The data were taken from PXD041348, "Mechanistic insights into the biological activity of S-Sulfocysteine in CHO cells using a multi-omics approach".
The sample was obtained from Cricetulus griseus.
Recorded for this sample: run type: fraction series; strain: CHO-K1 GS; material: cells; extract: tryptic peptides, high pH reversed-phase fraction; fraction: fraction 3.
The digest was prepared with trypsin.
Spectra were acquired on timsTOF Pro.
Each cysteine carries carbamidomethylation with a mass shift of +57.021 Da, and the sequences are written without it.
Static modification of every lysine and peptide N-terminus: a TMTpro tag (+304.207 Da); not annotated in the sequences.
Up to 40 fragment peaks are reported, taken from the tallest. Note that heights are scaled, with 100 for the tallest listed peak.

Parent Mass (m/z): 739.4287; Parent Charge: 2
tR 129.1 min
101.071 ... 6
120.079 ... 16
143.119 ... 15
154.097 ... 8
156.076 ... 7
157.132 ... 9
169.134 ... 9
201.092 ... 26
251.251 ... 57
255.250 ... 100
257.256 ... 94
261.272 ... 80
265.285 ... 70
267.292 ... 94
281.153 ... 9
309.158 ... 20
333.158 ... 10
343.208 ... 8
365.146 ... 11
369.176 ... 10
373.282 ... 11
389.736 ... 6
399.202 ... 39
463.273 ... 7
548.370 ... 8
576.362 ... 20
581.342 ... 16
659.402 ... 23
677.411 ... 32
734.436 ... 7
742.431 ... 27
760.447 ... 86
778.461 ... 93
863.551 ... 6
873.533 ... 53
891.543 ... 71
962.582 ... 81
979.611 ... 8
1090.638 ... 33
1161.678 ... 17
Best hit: TGLTTLAQAVQA
Match confidence: 0.99
PTMs: only the fixed ones | Chemical formula: C58[13C]7H113N15[15N]2O21 | Theoretical neutral mass: 1476.8472 Da | Error: -3.0 ppm | Share of listed intensity explained: 40% | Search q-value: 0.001 | Observed mass: 1476.843 Da
Peak identities: {"576.362": "b3+", "677.411": "b4+", "778.461": "b5+", "891.543": "b6+", "962.582": "b7+", "1090.638": "b8+", "1161.678": "b9+", "659.402": "b4-H2O+", "760.447": "b5-H2O+", "873.533": "b6-H2O+", "548.370": "a3+", "863.551": "a6+", "101.071": "imm Q"}